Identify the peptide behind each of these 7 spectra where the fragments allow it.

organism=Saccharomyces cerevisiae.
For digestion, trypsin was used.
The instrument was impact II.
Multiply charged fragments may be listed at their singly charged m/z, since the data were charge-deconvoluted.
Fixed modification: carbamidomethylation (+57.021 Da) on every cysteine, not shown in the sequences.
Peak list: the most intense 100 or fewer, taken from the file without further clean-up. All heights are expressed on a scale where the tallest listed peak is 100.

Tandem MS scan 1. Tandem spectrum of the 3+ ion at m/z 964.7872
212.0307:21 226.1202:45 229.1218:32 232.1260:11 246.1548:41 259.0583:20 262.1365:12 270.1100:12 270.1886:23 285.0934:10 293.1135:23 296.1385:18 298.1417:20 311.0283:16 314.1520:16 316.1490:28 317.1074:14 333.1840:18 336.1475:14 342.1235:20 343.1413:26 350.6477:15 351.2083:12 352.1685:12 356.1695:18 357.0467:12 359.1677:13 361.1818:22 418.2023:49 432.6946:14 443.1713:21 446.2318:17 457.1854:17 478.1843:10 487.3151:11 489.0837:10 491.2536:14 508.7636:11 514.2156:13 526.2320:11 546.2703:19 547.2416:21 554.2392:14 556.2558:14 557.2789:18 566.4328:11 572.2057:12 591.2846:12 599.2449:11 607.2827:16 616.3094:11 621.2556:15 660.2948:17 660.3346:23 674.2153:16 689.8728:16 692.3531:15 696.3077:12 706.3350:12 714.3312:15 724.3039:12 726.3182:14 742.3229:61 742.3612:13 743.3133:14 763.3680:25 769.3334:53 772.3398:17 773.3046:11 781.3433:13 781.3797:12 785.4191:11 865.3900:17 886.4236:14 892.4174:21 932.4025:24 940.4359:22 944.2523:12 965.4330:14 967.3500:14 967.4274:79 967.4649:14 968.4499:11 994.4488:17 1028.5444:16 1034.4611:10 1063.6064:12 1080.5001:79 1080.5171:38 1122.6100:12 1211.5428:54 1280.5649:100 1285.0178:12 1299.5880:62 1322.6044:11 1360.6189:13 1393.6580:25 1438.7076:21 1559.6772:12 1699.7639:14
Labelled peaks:
y2 +AR	246.1548
y3 +D	361.1818
y4 +G	418.2023
y5 +E	547.2416
y6 +I	660.3346
y8 +MT	892.4174
y10 +ST	1080.5001
y12 +EL	1322.6044
b4	526.2320
b6 +SE	742.3229
b8 +PQ	967.4274
b9 +I	1080.5171
b10 +M	1211.5428
b12++ +SI	706.3350
b5-H2O++	298.1417
b6-H2O	724.3039
b11-H2O	1280.5649
b12-H2O	1393.6580
Peptide call: M[Oxidation]HQLSEPQIMSIASELSTMTIEGDAR selected as M+1 [90%]
Monoisotopic mass: 2890.3511 Da
Bonds covered: 14 of 25
Protein's organism: Saccharomyces cerevisiae

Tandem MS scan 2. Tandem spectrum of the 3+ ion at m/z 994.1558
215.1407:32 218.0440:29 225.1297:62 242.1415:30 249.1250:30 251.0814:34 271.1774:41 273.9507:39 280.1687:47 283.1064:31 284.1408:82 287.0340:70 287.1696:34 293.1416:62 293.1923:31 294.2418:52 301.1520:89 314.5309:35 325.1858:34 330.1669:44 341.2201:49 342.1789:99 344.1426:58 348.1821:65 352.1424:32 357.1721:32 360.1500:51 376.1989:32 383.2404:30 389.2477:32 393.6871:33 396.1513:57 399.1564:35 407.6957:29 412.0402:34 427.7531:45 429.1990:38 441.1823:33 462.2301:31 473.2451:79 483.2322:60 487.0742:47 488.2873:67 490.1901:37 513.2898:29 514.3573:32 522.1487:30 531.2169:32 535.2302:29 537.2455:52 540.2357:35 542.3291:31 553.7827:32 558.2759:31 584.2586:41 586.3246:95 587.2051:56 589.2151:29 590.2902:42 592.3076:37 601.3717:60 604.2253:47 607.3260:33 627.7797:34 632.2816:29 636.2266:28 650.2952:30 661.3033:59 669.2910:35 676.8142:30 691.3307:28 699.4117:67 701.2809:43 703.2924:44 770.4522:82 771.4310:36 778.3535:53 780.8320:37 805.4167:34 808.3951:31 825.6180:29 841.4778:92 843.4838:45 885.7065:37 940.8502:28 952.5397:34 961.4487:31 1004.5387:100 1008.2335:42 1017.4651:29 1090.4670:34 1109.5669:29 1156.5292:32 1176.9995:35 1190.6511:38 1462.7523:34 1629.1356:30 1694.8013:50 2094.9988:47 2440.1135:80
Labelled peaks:
y4	473.2451
y5 +L	586.3246
y6 +L	699.4117
y7 +A	770.4522
y8 +A	841.4778
y9 +Y	1004.5387
y11 +SV	1190.6511
y14 +GTN	1462.7523
b4	490.1901
b5 +N	604.2253
b6 +P	701.2809
b8 +IF	961.4487
b9 +E	1090.4670
y3-NH3	342.1789
b5-CH4SO	540.2357
b5-NH3	587.2051
int(NPI)	325.1858
int(GTNS)	360.1500
Peptide call: LM[Oxidation]NDNPIFEYVYGTNSVYAALLNPSR selected as M+3 [90%]
Monoisotopic mass: 2976.4328 Da
Bonds covered: 13 of 25
Protein's organism: Saccharomyces cerevisiae

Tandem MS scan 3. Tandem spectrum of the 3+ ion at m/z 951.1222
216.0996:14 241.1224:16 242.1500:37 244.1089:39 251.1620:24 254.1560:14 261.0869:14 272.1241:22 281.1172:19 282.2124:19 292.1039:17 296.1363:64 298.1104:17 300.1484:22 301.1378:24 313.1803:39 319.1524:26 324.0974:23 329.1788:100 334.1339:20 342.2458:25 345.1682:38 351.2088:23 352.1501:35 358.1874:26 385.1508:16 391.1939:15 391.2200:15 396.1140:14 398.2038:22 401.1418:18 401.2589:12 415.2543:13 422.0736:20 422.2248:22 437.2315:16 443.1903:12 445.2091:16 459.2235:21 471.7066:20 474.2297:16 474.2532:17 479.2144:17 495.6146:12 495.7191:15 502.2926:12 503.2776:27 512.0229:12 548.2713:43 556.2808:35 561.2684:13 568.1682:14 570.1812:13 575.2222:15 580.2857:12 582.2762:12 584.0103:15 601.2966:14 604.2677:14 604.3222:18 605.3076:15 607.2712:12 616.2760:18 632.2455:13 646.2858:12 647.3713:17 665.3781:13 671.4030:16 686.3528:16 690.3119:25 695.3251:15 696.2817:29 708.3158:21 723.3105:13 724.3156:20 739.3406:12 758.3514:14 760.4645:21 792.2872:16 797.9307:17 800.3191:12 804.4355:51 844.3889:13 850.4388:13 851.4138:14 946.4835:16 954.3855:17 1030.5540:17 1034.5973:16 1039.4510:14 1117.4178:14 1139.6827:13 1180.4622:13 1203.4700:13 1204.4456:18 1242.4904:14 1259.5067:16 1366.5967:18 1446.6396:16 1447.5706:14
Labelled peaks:
y4	503.2776
y5 +T	604.3222
y7 +SL	804.4355
b2 +TN	216.0996
b3 +L	329.1788
b6 +SYE	708.3158
b10	1259.5067
b4-H2O	398.2038
b5-H2O	561.2684
b6-H2O	690.3119
b10-NH3	1242.4904
Peptide call: TNLSYEYCDLEGVLYNISLTDLQK [55%]; something unlisted [45%]

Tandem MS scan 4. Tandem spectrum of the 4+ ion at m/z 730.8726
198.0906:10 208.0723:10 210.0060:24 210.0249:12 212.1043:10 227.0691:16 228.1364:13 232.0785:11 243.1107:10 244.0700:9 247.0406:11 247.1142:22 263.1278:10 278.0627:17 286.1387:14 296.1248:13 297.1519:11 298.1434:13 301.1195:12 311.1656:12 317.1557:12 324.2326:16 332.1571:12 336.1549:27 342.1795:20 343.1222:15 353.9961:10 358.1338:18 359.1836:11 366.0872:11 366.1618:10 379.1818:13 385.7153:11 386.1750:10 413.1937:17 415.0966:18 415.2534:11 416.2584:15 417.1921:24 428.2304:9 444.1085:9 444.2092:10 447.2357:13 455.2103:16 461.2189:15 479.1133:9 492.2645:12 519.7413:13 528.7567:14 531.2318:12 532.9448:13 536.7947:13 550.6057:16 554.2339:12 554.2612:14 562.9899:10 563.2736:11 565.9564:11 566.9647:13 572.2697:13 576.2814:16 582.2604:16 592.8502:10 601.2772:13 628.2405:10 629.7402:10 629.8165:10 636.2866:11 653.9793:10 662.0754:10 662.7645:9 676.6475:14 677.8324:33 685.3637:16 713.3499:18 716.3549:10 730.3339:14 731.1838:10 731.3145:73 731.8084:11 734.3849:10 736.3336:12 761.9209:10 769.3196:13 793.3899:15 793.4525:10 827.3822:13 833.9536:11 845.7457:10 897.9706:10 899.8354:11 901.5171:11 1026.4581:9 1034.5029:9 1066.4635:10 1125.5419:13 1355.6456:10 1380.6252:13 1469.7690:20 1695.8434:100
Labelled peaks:
y12++	677.8324
y13++ +L	734.3849
y15 +PM	1695.8434
y15+++	565.9564
y16++ +V	897.9706
b3 +SFT	336.1549
b6 +TYL	713.3499
b10	1125.5419
b5-H2O	582.2604
Peptide call: SFTTYLPDTVVPMLPQSICHLSDLGK selected as M+1 [45%]; something unlisted [55%]

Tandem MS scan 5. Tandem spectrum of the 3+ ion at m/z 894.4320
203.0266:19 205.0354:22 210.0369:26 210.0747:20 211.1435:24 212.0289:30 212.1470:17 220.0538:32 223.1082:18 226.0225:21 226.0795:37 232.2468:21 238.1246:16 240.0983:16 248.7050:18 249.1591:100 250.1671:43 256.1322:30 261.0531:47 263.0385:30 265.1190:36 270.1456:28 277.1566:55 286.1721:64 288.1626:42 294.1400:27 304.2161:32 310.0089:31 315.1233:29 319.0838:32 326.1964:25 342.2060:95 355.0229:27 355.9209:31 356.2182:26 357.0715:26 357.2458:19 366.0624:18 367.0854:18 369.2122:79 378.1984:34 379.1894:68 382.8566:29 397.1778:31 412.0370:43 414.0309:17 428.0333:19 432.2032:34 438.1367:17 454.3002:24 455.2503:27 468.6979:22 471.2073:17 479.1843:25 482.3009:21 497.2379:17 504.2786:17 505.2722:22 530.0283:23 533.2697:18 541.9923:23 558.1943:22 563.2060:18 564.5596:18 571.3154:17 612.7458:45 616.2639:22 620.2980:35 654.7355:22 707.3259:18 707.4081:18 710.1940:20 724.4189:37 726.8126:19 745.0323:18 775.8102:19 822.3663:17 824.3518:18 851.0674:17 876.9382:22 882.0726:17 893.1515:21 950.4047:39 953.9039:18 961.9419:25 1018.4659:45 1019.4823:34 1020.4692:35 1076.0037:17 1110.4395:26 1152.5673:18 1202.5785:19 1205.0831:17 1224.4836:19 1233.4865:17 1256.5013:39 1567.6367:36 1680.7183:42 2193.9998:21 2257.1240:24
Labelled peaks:
y4	505.2722
y5 +D	620.2980
y6 +S	707.3259
y7 +D	822.3663
y8 +Q	950.4047
y9 +C	1110.4395
y10 +N	1224.4836
y10++	612.7458
y12++ +EV	726.8126
y13 +D	1567.6367
y14 +L	1680.7183
y16++ +EI	961.9419
y17++ +L	1018.4659
y21++	1202.5785
b2 +LY	277.1566
b3 +T	378.1984
y13-NH3++	775.8102
a2	249.1591
int(LLE)	356.2182
int(TGPL)	369.2122
Peptide call: LYTGPLLEILDEVNCQDSDSDRK selected as M+1 [99%]
Monoisotopic mass: 2679.2698 Da
Bonds covered: 14 of 22
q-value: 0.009
Protein's organism: Saccharomyces cerevisiae

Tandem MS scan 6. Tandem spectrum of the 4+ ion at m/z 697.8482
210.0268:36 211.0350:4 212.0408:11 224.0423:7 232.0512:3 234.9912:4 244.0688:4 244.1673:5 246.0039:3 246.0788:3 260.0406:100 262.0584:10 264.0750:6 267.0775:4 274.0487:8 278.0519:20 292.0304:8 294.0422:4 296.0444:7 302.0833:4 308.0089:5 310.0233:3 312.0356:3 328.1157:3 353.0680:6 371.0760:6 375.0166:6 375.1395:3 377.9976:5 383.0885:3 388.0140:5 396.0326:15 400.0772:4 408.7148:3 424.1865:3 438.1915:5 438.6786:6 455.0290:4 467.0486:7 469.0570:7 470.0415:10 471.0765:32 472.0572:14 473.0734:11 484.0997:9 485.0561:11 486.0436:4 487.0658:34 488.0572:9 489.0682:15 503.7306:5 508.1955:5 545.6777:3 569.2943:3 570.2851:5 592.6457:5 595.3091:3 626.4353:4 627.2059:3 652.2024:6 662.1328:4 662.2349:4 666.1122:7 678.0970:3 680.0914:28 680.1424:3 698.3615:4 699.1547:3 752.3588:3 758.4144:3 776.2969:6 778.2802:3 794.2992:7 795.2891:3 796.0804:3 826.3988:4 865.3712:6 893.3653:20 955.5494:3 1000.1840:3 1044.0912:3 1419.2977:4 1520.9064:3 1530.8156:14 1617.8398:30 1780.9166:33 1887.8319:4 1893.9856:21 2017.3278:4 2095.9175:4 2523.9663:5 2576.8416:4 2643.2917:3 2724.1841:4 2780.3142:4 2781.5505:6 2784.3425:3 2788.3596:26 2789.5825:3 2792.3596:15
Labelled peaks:
y2 +PK	244.1673
y5 +PND	570.2851
y13	1530.8156
y14 +S	1617.8398
y15 +Y	1780.9166
y16 +L	1893.9856
b7	794.2992
b8 +V	893.3653
y10-NH3++	569.2943
b6-H2O	662.2349
b7-H2O	776.2969
a8	865.3712
Peptide call: QSDM[Oxidation]TTNVLYSGYRPLFINPNDPK selected as M+2 [60%]; something unlisted [40%]

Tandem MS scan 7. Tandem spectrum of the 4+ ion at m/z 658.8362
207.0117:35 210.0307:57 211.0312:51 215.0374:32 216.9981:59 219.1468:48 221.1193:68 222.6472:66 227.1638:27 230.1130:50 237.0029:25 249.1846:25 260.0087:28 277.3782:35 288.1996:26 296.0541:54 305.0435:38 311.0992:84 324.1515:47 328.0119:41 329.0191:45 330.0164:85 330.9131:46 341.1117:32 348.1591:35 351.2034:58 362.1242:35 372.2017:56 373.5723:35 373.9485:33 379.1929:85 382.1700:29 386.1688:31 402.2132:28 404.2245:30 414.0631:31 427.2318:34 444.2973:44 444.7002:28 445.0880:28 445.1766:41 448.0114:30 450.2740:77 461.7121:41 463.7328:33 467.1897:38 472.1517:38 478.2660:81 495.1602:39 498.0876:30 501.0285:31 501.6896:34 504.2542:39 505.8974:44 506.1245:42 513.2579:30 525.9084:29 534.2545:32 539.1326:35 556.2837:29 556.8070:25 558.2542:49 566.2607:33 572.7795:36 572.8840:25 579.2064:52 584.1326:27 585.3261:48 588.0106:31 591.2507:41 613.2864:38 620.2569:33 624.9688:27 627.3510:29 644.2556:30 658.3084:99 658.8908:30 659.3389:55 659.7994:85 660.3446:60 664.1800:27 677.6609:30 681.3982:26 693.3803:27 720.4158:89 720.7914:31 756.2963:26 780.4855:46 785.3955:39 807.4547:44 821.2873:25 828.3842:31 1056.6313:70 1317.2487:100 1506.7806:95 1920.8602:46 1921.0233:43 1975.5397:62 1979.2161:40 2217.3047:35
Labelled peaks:
y2 +IR	288.1996
y4 +GV	444.2973
y4++	222.6472
y6 +EF	720.4158
y7++ +S	404.2245
y9++ +SM	513.2579
b5	620.2569
y9-H2O++	504.2542
Peptide call: IFDDEITKLSTLETSMSEFGVIR selected as M+1 [50%]; something unlisted [50%]